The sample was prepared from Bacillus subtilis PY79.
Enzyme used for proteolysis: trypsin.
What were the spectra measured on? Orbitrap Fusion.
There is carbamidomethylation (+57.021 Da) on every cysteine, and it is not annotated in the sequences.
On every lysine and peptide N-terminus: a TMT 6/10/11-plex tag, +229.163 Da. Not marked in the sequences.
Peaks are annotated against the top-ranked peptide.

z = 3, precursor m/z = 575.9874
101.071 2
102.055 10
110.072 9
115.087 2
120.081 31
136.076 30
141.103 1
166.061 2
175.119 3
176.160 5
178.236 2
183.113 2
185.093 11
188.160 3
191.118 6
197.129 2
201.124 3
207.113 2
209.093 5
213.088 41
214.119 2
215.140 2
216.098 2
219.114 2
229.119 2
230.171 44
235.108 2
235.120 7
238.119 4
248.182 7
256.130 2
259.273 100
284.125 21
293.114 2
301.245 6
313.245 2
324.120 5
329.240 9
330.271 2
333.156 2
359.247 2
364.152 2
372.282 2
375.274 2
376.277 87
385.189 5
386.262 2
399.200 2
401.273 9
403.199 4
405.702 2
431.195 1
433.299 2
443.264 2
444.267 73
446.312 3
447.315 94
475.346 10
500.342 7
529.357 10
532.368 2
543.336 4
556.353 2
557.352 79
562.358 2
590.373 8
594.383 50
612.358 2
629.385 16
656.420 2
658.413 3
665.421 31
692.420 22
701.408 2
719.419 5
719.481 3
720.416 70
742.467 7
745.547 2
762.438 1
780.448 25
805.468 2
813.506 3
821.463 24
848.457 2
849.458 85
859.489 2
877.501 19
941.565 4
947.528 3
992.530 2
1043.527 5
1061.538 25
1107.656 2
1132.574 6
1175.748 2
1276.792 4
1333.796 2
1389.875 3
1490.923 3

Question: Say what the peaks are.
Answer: y1 +K at 376.28 | y2 +A at 447.32 | y3 +F at 594.38 | y4 +A at 665.42 | y5 +D at 780.45 | y6 +P at 877.50 | b1 +V at 329.24 | b2 +D at 444.27 | b3 +L at 557.35 | b4 +Y at 720.42 | b5 +E at 849.46 | b7 +PD at 1061.54 | b8 +A at 1132.57 | y1-NH3 at 359.25 | y5-H2O at 762.44 | y6-H2O at 859.49 | b7-H2O at 1043.53 | a1 at 301.25 | a3 at 529.36 | a4 at 692.42 | a5 at 821.46 | int PD-CO at 185.09 | int AF-CO at 191.12 | int DL-CO at 201.12 | int PD at 213.09 | int AF at 219.11 | int DL at 229.12 | int PDA at 284.13 | int YE at 293.11 | int PDAF at 431.20 | immonium E at 102.06 | immonium F at 120.08 | immonium Y at 136.08 | whole tag at 230.17

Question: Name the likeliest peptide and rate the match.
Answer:
1. VDLYEPDAFAK (confident, 99%)

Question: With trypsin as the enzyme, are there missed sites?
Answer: None were missed.